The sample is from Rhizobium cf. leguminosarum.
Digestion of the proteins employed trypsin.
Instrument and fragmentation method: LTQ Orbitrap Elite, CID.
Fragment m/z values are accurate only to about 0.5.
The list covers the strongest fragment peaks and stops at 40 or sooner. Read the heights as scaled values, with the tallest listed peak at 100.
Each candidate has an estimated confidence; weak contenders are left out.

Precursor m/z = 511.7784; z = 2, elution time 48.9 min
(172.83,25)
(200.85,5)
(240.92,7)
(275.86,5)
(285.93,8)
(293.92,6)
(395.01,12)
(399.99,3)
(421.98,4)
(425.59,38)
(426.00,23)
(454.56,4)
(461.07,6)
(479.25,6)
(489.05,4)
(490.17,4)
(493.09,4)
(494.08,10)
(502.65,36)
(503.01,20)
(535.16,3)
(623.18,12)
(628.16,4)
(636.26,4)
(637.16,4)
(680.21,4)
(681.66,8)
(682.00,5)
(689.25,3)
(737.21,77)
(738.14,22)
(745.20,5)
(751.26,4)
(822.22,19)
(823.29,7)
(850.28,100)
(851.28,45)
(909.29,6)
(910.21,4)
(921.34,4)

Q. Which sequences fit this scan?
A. TAINDLTFK, 99%

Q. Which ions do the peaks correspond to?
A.
| m/z | ion |
|---|---|
| 293.92 | y2 |
| 395.01 | y3 |
| 623.18 | y5 |
| 737.21 | y6 |
| 850.28 | y7 |
| 425.59 | y7(2+) |
| 921.34 | y8 |
| 461.07 | y8(2+) |
| 172.83 | b2 |
| 285.93 | b3 |
| 399.99 | b4 |
| 628.16 | b6 |
| 490.17 | y4-H2O |
| 502.65 | p-H2O(2+) |
| 738.14 | y6 isotope |
| 851.28 | y7 isotope |